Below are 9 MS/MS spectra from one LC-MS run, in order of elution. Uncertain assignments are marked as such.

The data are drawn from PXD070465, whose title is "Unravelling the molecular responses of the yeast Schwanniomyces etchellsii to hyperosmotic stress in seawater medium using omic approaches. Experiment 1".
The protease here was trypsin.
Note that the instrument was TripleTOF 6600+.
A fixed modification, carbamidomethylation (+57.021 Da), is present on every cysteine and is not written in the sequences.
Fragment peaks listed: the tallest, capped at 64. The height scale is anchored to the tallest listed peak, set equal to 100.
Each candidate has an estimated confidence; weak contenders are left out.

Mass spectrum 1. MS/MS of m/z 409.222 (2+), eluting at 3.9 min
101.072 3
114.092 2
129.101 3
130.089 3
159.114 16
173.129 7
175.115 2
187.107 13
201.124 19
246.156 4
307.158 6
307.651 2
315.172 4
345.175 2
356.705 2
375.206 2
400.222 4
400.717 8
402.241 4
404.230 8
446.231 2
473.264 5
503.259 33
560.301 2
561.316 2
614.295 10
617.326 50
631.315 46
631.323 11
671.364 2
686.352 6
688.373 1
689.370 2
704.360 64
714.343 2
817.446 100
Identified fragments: y4 (402.241) | y5 (473.264) | y6 (560.301) | y7 (617.326) | y8 (704.360) | b2 (201.124) | b4 (345.175) | y1-H2O (129.101) | y8-H2O (686.352) | a2 (173.129) | p-H2O++ (400.222) | p-NH3++ (400.717) | p (817.446)
Possible sequences:
* ISGSASPAK (confidence 75%)

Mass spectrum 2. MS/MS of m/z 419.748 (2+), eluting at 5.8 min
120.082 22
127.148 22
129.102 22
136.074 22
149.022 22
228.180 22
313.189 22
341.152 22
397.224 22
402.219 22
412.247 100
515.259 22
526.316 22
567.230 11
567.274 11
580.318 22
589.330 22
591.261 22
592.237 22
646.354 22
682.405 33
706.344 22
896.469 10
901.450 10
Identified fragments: no ion series assigned
Possible sequences: unassigned

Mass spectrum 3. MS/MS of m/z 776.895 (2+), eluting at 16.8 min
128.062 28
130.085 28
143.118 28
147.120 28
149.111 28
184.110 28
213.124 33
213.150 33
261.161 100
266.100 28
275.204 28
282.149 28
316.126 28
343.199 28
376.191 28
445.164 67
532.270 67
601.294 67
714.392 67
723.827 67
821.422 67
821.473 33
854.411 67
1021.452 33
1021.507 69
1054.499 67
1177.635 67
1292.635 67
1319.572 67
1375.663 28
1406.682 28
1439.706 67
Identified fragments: y9 (1021.507) | y12 (1292.635) | y13 (1439.706) | b2 (261.161) | b3 (376.191) | b5 (532.270) | b13 (1406.682) | y1-NH3 (130.085) | b7-H2O (714.392)
Possible sequences:
* IFDGVTVEQSTTQK (confidence 75%)

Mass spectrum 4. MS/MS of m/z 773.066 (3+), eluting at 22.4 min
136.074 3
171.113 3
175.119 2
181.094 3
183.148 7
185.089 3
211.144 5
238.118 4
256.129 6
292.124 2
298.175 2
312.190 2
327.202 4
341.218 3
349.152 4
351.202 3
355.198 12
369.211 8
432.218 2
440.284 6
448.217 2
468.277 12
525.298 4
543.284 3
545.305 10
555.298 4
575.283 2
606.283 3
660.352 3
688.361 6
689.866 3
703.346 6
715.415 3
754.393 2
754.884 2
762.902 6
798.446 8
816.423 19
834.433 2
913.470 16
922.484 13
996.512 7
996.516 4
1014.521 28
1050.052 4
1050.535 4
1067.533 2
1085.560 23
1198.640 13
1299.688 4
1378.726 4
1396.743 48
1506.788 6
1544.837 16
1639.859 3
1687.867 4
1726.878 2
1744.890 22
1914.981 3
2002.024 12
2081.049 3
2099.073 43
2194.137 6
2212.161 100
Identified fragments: no ion series assigned
Possible sequences: no confident match

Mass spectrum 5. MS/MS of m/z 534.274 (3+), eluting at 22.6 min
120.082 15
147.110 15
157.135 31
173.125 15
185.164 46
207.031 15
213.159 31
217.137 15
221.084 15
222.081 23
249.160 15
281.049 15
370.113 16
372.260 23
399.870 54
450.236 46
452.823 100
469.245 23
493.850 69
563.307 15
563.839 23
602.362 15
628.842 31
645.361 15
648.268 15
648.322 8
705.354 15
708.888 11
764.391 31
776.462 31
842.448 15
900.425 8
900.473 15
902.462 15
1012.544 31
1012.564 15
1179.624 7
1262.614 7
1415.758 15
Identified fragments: y7 (842.448) | y8++ (450.236) | y9 (1012.544) | y11++ (628.842) | Imm-F (120.082)
Possible sequences:
* ESQMLLGAADKFYK (confidence 75%)

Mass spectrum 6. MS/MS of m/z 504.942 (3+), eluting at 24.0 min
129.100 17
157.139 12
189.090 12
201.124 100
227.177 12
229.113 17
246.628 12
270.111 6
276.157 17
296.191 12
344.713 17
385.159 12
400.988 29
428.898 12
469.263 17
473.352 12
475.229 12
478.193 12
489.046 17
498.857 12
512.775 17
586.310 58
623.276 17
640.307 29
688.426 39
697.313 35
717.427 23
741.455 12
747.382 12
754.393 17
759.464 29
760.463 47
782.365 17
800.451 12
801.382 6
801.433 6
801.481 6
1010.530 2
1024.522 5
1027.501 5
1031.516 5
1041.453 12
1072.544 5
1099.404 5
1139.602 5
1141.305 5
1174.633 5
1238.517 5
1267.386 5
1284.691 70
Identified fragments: y2 (276.157) | y7 (800.451) | y8++ (469.263) | y9 (1024.522) | y9++ (512.775) | y10++ (586.310) | y11 (1284.691) | a2 (201.124)
Possible sequences:
* DLLFSHNSPILEK (confidence 70%)

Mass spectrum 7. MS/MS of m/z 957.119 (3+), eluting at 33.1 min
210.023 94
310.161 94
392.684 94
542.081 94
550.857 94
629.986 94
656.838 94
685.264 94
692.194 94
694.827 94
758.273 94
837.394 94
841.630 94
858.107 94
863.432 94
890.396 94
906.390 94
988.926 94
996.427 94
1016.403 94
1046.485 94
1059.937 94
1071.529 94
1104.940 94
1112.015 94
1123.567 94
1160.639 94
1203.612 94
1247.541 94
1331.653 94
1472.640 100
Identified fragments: no ion series assigned
Possible sequences: unidentified

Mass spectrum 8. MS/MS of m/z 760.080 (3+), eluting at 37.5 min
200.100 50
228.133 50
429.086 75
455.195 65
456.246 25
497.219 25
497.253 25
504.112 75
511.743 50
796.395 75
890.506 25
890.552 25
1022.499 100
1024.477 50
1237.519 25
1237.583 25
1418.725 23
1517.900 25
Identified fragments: y8 (1022.499) | y8++ (511.743) | b2 (228.133)
Possible sequences:
* NLVQVTNFKLVEFQLDGWK (confidence 50%)

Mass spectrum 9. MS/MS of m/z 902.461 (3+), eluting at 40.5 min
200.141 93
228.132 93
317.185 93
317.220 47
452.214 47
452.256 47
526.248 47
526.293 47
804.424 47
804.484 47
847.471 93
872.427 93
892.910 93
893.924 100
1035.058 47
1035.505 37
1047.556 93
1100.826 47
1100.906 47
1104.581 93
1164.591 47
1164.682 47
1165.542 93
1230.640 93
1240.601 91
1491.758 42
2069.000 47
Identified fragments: y3 (317.220) | y7 (804.424) | y10 (1165.542) | y18 (2069.000) | b2 (228.132) | y22-H2O++ (1230.640) | a2 (200.141)
Possible sequences:
* NIPIQAIGLSLYEQMTEDEDKIGK (confidence 60%)